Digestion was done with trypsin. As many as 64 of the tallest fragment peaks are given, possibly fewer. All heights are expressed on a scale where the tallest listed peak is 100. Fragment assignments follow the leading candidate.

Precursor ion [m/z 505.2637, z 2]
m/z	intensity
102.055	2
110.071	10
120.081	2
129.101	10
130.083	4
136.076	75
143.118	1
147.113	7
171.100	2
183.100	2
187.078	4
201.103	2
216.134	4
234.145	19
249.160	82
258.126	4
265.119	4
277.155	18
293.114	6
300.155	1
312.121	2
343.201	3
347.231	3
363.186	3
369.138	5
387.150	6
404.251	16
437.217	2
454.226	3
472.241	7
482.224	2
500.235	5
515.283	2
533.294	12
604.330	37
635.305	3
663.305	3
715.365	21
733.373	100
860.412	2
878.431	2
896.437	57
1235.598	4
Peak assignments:
* 102.055 = imm. E
* 129.101 = y1-H2O
* 136.076 = imm. Y
* 147.113 = y1
* 216.134 = y2-H2O
* 234.145 = y2
* 249.160 = a2
* 265.119 = YE-CO internal
* 277.155 = b2
* 293.114 = YE internal
* 300.155 = EGI internal
* 347.231 = y3
* 387.150 = EAEG internal
* 404.251 = y4
* 515.283 = y5-H2O
* 533.294 = y5
* 604.330 = y6
* 635.305 = a6
* 663.305 = b6
* 715.365 = y7-H2O
* 733.373 = y7
* 878.431 = y8-H2O
* 896.437 = y8
Sequences that fit: {"LYEAEGISK": 0.99}
Mods: none
Calculated mass: 1008.5128 Da
Error: +0.1 ppm
Share of listed intensity explained: 88%
Backbone bonds with an ion: 8 of 8
Neutral mass: 1008.513 Da